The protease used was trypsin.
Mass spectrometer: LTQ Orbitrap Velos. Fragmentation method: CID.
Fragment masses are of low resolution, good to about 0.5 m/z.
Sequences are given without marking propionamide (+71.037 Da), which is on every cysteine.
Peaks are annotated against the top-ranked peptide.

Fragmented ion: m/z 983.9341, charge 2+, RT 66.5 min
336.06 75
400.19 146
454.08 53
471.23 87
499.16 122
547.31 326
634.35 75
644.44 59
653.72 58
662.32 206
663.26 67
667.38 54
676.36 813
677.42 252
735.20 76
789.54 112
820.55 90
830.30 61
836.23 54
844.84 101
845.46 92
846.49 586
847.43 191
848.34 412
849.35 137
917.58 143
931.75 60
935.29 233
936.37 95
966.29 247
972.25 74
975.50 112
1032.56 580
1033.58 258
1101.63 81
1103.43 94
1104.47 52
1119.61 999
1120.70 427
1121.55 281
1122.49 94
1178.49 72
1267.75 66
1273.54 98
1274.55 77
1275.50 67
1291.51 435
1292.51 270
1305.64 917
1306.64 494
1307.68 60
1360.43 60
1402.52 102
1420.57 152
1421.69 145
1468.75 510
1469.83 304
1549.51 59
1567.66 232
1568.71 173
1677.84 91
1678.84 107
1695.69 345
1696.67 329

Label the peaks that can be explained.
400.19 y3; 547.31 y4; 676.36 y5; 789.54 y6; 846.49 y7; 975.50 y8; 1032.56 y9; 1119.61 y10; 1305.64 y11; 1468.75 y12; 844.84 y14 2+; 336.06 b3; 499.16 b4; 662.32 b5; 848.34 b6; 935.29 b7; 1178.49 b10; 1291.51 b11; 1420.57 b12; 1567.66 b13; 1695.69 b14; 1101.63 y10-H2O; 917.58 y15-H2O 2+; 830.30 b6-H2O; 1103.43 b9-H2O; 1273.54 b11-H2O; 1402.52 b12-H2O; 1549.51 b13-H2O; 1677.84 b14-H2O; 471.23 a4; 634.35 a5; 663.26 b5 M+1; 677.42 y5 M+1; 847.43 y7 M+1; 849.35 b6 M+1; 936.37 b7 M+1; 1033.58 y9 M+1; 1104.47 b9-H2O M+1; 1120.70 y10 M+1; 1292.51 b11 M+1; 1306.64 y11 M+1; 1421.69 b12 M+1; 1469.83 y12 M+1; 1568.71 b13 M+1; 1696.67 b14 M+1

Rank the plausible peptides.
#1 DYGYYWSGEGIEFQPR (high, 99%)